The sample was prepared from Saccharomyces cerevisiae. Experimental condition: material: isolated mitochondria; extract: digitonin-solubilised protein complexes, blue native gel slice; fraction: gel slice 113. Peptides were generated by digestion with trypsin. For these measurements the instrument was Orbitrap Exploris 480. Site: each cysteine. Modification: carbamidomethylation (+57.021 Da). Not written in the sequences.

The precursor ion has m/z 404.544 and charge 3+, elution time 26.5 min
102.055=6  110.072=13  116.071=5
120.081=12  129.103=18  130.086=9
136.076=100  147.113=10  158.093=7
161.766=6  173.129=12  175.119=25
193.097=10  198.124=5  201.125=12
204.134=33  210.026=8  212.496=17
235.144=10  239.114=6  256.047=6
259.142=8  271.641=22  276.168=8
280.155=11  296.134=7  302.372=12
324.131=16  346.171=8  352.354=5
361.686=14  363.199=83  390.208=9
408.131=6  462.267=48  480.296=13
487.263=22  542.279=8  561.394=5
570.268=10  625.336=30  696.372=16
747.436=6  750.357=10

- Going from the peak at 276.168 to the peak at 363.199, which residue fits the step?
  It works out to 87.031, which fits serine (S) (residue mass 87.032).

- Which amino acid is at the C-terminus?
  Arginine [R].

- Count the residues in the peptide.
  Residues: 10.

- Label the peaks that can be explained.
  110.072 is imm H; 136.076 is imm Y; 158.093 is y1-NH3; 175.119 is y1; 239.114 is internal TH; 259.142 is y2-NH3; 276.168 is y2; 296.134 is internal THG; 346.171 is y3-NH3; 363.199 is y3; 462.267 is y4; 570.268 is b5-NH3; 625.336 is y5; 750.357 is b6

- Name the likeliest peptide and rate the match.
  {"KTHGYYVSTR": "almost certain"}